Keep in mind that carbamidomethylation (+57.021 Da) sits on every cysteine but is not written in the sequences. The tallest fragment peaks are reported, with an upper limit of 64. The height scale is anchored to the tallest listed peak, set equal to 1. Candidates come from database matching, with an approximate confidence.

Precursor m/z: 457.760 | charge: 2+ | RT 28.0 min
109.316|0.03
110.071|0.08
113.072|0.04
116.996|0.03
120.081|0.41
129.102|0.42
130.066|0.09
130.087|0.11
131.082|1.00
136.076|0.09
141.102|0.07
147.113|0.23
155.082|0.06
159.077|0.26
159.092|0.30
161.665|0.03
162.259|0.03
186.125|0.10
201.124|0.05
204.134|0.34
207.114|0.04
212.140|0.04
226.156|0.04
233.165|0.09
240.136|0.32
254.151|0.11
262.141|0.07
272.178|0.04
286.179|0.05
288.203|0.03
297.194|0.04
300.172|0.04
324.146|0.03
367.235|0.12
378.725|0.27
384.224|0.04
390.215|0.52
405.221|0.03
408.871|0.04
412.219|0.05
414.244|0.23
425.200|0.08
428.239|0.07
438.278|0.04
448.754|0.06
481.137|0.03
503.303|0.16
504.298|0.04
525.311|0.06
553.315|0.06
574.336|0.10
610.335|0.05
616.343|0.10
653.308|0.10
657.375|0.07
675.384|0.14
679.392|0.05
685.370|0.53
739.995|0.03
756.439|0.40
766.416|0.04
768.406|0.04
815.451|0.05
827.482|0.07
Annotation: y1-18 = 129.10, y1-17 = 130.09, y1 = 147.11, imm W = 159.09, y2-18 = 186.13, y2 = 204.13, a4 = 384.22, y3 = 390.22, b4 = 412.22, y7^2 = 414.24, precursor-18^2 = 448.75, y4 = 503.30, b5 = 525.31, b7 = 768.41, y7 = 827.48
Likeliest peptide: SNPLLWGK
Conf.: 95%
Monoisotopic mass: 913.5022 Da
Bond coverage: 5 of 7

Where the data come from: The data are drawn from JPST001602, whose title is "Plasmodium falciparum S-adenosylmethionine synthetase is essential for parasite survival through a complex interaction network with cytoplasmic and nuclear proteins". Sample conditions: organism: Plasmodium falciparum; strain: NF54; extract: streptavidin pull-down of biotinylated proteins; method: nanoLC-MS/MS Orbitrap Exploris 480 DDA positive mode. The digestion used trypsin. Fragmentation mode: HCD.